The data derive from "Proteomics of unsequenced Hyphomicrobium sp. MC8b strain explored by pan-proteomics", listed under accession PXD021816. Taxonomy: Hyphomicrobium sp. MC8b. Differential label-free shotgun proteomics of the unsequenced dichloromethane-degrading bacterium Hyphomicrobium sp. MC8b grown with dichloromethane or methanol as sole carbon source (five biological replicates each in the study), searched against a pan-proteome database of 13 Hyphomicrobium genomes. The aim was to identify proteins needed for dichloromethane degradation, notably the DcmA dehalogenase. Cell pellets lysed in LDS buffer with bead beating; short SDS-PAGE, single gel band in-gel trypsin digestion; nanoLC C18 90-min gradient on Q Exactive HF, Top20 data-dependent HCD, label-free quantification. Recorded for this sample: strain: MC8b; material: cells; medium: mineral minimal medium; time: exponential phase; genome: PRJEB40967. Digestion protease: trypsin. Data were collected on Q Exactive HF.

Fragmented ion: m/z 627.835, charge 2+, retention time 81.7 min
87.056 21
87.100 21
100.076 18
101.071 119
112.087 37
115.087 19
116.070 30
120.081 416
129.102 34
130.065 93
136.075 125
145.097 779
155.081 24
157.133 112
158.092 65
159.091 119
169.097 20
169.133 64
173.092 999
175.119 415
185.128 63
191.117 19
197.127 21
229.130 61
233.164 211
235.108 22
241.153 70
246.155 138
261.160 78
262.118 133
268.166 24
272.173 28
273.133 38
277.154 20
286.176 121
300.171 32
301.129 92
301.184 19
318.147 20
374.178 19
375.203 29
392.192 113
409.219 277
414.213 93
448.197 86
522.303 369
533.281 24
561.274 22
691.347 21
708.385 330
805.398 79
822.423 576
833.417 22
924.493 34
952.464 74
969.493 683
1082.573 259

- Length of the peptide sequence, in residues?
  10 amino acid residues.

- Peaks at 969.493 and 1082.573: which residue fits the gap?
  Measured gap 113.080 versus residue mass 113.084: a match to leucine or isoleucine (L/I).

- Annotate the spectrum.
  175.119 [y1 +R]; 246.155 [y2 +A]; 409.219 [y3 +Y]; 522.303 [y4 +L]; 708.385 [y5 +W]; 822.423 [y6 +N]; 969.493 [y7 +F]; 1082.573 [y8 +L]; 173.092 [b2 +TA]; 286.176 [b3 +L]; 158.092 [y1-17]; 229.130 [y2-17]; 392.192 [y3-17]; 805.398 [y6-17]; 952.464 [y7-17]; 533.281 [y8-17(2+)]; 155.081 [b2-18]; 268.166 [b3-18]; 145.097 [a2]; 157.133 [int(AL-28)]; 185.128 [int(AL)]; 233.164 [int(LF-28)]; 235.108 [int(YA)]; 261.160 [int(LF)]; 262.118 [int(FN)]; 272.173 [int(WL-28)]; 273.133 [int(NW-28)]; 277.154 [int(LY)]; 300.171 [int(WL)]; 301.129 [int(NW)]; 375.203 [int(LFN)]; 414.213 [int(NWL)]; 448.197 [int(FNW)]; 87.056 [immonium N]; 112.087 [immonium R-17]; 120.081 [immonium F]; 136.075 [immonium Y]; 159.091 [immonium W]

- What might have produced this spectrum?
  TALFNWLYAR [99%]

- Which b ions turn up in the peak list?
  b2 and b3.

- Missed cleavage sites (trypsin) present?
  No.